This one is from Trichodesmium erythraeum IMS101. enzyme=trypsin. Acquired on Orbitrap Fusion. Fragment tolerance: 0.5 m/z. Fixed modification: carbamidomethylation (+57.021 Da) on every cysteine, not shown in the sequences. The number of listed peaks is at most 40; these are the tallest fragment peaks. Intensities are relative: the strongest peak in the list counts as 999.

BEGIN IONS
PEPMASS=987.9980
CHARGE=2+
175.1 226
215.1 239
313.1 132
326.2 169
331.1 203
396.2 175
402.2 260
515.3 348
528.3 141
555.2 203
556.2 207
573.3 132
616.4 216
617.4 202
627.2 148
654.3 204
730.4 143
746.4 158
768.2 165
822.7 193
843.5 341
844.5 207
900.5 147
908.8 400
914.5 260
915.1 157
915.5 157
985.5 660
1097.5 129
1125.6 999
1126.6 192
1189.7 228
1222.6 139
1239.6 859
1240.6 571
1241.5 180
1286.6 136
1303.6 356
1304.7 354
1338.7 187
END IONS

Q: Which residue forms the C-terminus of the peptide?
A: Arginine [R].

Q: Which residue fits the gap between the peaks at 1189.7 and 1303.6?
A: The gap amounts to 113.9; the matching residue is asparagine (N) at residue mass 114.0.

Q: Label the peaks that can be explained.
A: 175.1 (y1) | 215.1 (a2) | 326.2 (b3-H2O) | 402.2 (y3) | 515.3 (y4) | 555.2 (b5-H2O) | 556.2 (b5-NH3) | 573.3 (b5) | 616.4 (y5) | 654.3 (b6-H2O) | 843.5 (y7) | 844.5 (y7 isotope) | 914.5 (y8) | 985.5 (y9) | 1189.7 (y11) | 1286.6 (y12-NH3) | 1303.6 (y12) | 1304.7 (y12 isotope)

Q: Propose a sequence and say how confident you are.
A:
#1 ELTDNVNGM(+15.99)AANLTLQVR: 99%